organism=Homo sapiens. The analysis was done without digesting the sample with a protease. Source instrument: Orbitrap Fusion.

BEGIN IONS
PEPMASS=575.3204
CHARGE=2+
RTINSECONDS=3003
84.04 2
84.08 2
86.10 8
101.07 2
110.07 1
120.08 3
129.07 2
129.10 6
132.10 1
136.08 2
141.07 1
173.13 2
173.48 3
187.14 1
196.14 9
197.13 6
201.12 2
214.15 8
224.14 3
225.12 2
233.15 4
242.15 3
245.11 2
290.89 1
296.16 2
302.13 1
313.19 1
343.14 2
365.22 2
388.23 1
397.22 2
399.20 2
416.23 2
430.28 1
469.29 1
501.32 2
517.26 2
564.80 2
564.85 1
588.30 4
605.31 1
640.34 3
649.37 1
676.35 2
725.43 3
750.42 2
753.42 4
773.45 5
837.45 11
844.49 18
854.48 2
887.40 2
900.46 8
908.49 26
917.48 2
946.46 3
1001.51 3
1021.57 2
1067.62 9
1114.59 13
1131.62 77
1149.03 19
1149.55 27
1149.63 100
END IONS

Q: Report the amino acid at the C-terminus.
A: Leucine or isoleucine (L/I)

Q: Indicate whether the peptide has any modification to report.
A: Reportable modification: yes; oxidation on M8.

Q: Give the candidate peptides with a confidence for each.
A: QLASTRIM(ox)TL [0.99]

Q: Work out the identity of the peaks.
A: 84.04 imm Q-NH3, 86.10 imm L/I, 101.07 a1, 132.10 y1, 214.15 a2, 224.14 b2-H2O, 225.12 b2-NH3, 233.15 y2, 242.15 b2, 296.16 b3-NH3, 313.19 b3, 416.23 internal-ASTR, 640.34 b6-NH3, 649.37 y5, 750.42 y6, 753.42 b7-NH3, 773.45 y7-CH4SO, 837.45 y7, 844.49 y8-CH4SO, 900.46 b8-NH3, 908.49 y8, 917.48 b8, 1001.51 b9-NH3, 1021.57 y9, 1149.63 parent